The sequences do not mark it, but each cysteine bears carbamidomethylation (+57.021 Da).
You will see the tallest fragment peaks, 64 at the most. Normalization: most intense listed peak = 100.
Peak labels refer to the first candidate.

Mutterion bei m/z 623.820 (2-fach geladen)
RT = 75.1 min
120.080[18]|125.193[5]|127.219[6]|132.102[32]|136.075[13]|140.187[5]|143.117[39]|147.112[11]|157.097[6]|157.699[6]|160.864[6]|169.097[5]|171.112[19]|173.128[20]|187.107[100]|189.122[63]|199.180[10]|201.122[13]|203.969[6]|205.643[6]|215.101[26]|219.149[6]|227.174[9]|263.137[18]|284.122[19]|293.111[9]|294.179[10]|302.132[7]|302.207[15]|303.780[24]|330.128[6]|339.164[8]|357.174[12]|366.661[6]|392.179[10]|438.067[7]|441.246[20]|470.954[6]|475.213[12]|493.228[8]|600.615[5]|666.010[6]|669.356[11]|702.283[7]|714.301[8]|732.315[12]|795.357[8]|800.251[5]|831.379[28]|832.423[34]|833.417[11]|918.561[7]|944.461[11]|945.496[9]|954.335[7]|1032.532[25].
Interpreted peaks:
120.080	immonium F
136.075	immonium Y
147.112	y1+
187.107	a2+
215.101	b2+
284.122	b3-H2O+
294.179	y2+
302.132	b3+
392.179	int. YEV
441.246	y3+
493.228	int. SIYE
669.356	y5+
832.423	y6+
945.496	y7+
1032.532	y8+
Best hit: DVSIYEVFFK [99%]
Monoisotopic mass: 1245.6281 Da; Explained intensity: 39%; Bond coverage: 7 of 9; Protein: Uncharacterized protein LOC116297793 (LOC116297793, A0A6P8IB26); Location: 336-345; Observed mass: 1245.625 Da

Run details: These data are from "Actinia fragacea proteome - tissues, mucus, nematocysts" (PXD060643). Sample: Actinia fragacea. enzyme=trypsin. Mass spectrometer: Q Exactive HF. Fragmentation method: HCD.